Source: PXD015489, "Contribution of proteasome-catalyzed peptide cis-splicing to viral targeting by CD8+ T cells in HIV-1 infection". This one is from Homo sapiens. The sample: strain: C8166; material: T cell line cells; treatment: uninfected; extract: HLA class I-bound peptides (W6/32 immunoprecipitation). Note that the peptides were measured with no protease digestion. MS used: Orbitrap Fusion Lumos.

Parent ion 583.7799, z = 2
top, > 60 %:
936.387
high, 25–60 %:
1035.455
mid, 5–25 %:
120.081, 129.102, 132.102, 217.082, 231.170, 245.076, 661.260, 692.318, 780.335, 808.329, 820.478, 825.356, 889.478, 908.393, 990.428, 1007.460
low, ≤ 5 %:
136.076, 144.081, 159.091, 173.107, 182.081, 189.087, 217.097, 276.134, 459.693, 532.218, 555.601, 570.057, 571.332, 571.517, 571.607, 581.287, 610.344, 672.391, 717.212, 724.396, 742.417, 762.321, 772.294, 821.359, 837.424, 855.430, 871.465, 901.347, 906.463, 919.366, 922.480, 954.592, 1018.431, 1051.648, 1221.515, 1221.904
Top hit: DEMREFQVI, 99%
Modifications: none | Molecular formula: C50H79N13O17S | Theoretical neutral mass: 1165.5438 Da | Explained intensity: 72% | Bond coverage: 6 of 8 | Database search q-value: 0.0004 | Organism: Homo sapiens
Assigned peaks: imm(F) = 120.081 | y1 = 132.102 | a2 = 217.082 | y2 = 231.170 | b2 = 245.076 | int FQ = 276.134 | b7-18^2 = 459.693 | b4 = 532.218 | b5 = 661.260 | a6 = 780.335 | b6 = 808.329 | a7 = 908.393 | b7-17 = 919.366 | y7 = 922.480 | b7 = 936.387 | a8 = 1007.460 | b8-17 = 1018.431 | b8 = 1035.455